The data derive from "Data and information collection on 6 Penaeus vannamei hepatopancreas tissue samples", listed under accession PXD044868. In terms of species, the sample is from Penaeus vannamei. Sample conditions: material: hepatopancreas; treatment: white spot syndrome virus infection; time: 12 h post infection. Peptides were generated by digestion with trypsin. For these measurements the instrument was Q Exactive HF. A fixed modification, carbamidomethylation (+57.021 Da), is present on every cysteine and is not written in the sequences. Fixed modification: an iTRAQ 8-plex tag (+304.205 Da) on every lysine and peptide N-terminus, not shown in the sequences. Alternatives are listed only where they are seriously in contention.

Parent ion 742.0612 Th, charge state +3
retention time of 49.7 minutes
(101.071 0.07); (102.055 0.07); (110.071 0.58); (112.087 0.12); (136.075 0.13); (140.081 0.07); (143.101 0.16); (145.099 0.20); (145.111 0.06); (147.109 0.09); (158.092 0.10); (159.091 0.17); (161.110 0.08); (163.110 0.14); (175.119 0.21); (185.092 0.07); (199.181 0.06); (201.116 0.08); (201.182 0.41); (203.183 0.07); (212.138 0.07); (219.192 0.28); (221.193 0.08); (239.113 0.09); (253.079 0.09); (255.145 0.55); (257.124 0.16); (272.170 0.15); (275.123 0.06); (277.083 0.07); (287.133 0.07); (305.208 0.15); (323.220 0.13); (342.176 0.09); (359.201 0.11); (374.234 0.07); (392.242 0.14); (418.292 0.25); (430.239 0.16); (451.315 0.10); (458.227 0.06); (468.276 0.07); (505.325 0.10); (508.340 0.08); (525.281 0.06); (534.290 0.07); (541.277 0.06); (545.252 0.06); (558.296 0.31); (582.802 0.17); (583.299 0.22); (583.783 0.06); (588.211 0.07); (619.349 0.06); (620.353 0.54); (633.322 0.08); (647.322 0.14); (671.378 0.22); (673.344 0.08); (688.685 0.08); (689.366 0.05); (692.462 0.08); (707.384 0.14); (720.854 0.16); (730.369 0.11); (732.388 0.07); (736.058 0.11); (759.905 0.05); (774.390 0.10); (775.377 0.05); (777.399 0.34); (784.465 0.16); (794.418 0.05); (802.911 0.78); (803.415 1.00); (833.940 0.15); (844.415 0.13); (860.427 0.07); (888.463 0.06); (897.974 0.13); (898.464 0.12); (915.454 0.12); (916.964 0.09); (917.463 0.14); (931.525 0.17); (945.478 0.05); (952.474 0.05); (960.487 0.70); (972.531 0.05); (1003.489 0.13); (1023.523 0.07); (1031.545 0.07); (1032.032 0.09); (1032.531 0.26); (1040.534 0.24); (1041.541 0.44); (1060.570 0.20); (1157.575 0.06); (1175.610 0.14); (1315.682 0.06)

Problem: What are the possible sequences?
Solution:
1. SLDSWRDEFLIQASPR (confidence 0.99)

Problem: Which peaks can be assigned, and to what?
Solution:
- y1, 175.12
- y2, 272.17
- y3, 359.20
- y4, 430.24
- y5, 558.30
- y6, 671.38
- y7, 784.47
- y8, 931.53
- y9, 1060.57
- y10, 1175.61
- y13++, 802.91
- y14++, 860.43
- y15++, 916.96
- b1, 392.24
- b2, 505.33
- b3, 620.35
- b4, 707.38
- b6++, 525.28
- b7++, 582.80
- b8++, 647.32
- b9++, 720.85
- b10++, 777.40
- b11++, 833.94
- b12++, 897.97
- y1-NH3, 158.09
- y2-NH3, 255.15
- y3-NH3, 342.18
- y5-NH3, 541.28
- y10-H2O, 1157.58
- b4-H2O, 689.37
- b6-H2O, 1031.55
- b6-NH3, 1032.53
- precursor-H2O+++, 736.06
- internal SP, 185.09
- internal QAS, 287.13
- immonium Q, 101.07
- immonium E, 102.06
- immonium R-NH3, 112.09
- immonium W, 159.09
- b7++ iso1, 583.30
- y13++ iso1, 803.42
- y15++ iso1, 917.46

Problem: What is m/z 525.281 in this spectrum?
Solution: m/z 525.281 corresponds to b6++, i.e. the first 6 residues (SLDSWR), charge 2+.

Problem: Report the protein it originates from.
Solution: WSSV receptor Rab7 (C7M84_012906, A0A3R7PEU4), residues 98 to 113 (other genes whose proteins hold it: 2).

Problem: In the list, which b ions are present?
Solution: b1, b2, b3, b4, b6, b7, b8, b9, b10, b11 and b12.

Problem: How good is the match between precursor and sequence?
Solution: Against the calculated m/z of 742.0603, the error is +1.2 ppm.